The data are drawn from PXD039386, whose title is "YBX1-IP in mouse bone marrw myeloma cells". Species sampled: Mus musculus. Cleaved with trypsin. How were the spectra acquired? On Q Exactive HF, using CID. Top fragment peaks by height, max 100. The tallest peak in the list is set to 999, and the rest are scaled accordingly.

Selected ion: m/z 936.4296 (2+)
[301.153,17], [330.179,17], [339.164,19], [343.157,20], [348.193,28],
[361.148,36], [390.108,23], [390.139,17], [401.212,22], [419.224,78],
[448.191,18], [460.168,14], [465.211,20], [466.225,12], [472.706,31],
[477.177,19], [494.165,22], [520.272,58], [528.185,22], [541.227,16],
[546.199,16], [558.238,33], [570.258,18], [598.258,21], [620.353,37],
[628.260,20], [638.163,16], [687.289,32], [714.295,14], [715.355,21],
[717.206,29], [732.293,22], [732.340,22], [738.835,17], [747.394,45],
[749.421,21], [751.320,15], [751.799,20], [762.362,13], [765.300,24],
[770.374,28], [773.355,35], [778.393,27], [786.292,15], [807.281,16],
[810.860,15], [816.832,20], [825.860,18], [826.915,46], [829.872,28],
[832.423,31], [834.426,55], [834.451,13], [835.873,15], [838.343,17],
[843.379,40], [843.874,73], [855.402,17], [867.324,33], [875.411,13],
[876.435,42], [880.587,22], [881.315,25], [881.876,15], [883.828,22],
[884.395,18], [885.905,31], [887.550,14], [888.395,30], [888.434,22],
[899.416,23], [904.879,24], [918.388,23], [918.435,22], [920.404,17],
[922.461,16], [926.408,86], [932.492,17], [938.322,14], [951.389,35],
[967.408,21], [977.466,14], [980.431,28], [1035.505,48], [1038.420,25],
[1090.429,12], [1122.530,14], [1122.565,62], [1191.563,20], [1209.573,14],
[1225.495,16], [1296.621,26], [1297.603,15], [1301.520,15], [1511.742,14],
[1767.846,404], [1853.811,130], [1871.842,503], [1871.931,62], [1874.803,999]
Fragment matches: 330.179 [y4-H2O+] | 348.193 [y4+] | 361.148 [b3+] | 401.212 [y5-H2O+] | 419.224 [y5+] | 448.191 [b4+] | 520.272 [y6+] | 558.238 [b5-H2O+] | 732.293 [b7-H2O+] | 747.394 [y8+] | 834.426 [y9+] | 843.379 [y17++] | 843.874 [y17++ iso1] | 884.395 [y18-NH3++] | 951.389 [b9+] | 1035.505 [y11+] | 1038.420 [b10+] | 1122.530 [y12+] | 1191.563 [y13-H2O+] | 1209.573 [y13+] | 1296.621 [y14+] | 1871.842 [prec+]
Interpretation: SVC[Propionamide]SQSSSNSSQVTAGSGK - 0.40